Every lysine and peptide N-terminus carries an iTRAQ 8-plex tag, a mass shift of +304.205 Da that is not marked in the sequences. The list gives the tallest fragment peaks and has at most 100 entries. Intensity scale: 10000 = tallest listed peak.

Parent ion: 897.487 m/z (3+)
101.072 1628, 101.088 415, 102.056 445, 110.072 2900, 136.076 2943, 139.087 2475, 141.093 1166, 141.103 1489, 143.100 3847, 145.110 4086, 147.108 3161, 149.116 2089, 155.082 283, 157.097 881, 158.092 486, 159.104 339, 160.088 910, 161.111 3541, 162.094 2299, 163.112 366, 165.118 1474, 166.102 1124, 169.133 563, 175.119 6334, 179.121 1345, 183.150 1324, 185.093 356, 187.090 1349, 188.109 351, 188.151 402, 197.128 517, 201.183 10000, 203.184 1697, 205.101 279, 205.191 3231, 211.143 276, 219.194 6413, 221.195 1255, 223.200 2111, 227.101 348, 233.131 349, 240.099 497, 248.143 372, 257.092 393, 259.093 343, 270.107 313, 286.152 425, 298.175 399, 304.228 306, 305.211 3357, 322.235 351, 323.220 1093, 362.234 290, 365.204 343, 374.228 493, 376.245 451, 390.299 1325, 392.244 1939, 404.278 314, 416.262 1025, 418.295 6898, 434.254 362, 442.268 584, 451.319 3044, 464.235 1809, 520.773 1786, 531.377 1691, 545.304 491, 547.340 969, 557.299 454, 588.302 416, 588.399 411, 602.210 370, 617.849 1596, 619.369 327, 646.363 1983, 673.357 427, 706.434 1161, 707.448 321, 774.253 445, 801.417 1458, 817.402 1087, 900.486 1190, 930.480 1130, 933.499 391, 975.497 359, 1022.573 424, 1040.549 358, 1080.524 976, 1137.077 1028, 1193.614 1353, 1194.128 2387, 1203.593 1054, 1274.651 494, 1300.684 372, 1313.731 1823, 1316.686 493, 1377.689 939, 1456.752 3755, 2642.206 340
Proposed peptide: LLGFMRPDGVGSQQVQQELQR (0.99)
Formula: C109[13C]7H192N35[15N]O35S
Share of listed intensity explained: 27%
Source protein: Nuclear pore complex protein Nup155 (A0A3Q1HCE0)
Protein's organism: Acanthochromis polyacanthus
Neutral mass: 2689.439 Da
Residues the ladder does not order: F4-D8, V10-Q14, L19-Q20
Ions assigned: 101.072 (imm(Q)); 102.056 (imm(E)); 158.092 (y1-NH3); 175.119 (y1); 270.107 (internal-PDG); 286.152 (y2-NH3); 305.211 (tag ion); 390.299 (a1); 416.262 (y3); 418.295 (b1); 531.377 (b2); 545.304 (y4); 588.399 (b3); 617.849 (b8++); 646.363 (b9++); 673.357 (y5); 801.417 (y6); 900.486 (y7); 1080.524 (y19++); 1137.077 (y20++); 1456.752 (y13)

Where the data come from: The origin of the sample is Acanthochromis polyacanthus. Protein digestion was performed with trypsin. Tandem mass spectra were obtained on Q Exactive HF.